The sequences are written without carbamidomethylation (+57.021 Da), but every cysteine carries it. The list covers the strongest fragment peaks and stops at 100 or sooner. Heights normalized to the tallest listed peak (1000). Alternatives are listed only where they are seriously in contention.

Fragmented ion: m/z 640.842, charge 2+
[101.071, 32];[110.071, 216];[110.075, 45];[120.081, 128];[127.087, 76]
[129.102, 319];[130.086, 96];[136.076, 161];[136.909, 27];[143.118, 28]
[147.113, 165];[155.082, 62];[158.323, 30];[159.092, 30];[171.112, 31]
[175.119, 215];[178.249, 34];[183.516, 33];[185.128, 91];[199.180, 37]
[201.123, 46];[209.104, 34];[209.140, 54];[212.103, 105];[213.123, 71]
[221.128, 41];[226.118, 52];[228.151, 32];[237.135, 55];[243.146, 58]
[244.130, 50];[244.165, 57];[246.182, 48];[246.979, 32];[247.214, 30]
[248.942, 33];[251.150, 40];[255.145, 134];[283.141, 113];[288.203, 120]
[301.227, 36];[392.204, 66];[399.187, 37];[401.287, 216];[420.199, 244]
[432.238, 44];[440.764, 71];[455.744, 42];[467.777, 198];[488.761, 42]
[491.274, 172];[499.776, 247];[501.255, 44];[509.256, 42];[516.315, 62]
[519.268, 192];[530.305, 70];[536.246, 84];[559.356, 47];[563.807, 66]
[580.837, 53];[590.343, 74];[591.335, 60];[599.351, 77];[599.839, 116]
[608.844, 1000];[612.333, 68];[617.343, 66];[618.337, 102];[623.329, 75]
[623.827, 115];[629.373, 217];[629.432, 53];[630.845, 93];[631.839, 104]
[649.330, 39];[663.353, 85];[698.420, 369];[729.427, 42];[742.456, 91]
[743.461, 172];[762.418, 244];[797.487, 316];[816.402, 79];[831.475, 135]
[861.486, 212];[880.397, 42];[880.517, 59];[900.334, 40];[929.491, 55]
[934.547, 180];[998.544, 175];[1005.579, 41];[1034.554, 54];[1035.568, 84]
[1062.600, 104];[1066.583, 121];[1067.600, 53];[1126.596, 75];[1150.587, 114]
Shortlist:
1. GPGAHVVM(+15.99)DILR	99%
Modified residues: oxidation on M8
Molecular formula: C55H93N17O16S
Explained intensity: 58%
Backbone bonds with an ion: 11 of 11
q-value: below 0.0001
Neutral mass: 1279.669 Da
Residues whose order the peaks leave open: none
Interpreted peaks:
* 110.071 = imm H
* 127.087 = a2
* 155.082 = b2
* 175.119 = y1
* 212.103 = b3
* 226.118 = internal-PGA
* 255.145 = a4
* 283.141 = b4
* 288.203 = y2
* 392.204 = a5
* 401.287 = y3
* 420.199 = b5
* 467.777 = y8-CH4SO 2+
* 491.274 = a6
* 499.776 = y8 2+
* 501.255 = b6-H2O
* 516.315 = y4
* 519.268 = b6
* 563.807 = y10 2+
* 590.343 = a7
* 599.351 = y5-CH4SO
* 608.844 = p-CH4SO 2+
* 612.333 = y11 2+
* 618.337 = b7
* 631.839 = p-H2O 2+
* 663.353 = y5
* 698.420 = y6-CH4SO
* 762.418 = y6
* 797.487 = y7-CH4SO
* 816.402 = b9-CH4SO
* 861.486 = y7
* 880.397 = b9
* 934.547 = y8-CH4SO
* 998.544 = y8
* 1005.579 = y9-CH4SO
* 1062.600 = y10-CH4SO
* 1126.596 = y10

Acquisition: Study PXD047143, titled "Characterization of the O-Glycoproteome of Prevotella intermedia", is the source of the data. Species of origin: Prevotella intermedia ATCC 25611 = DSM 20706. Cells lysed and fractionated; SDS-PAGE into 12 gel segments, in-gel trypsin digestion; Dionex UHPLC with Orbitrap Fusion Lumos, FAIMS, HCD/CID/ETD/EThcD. Experimental condition: strain: ATCC 25611. Digestion of the proteins employed trypsin. Source instrument: Orbitrap Fusion Lumos.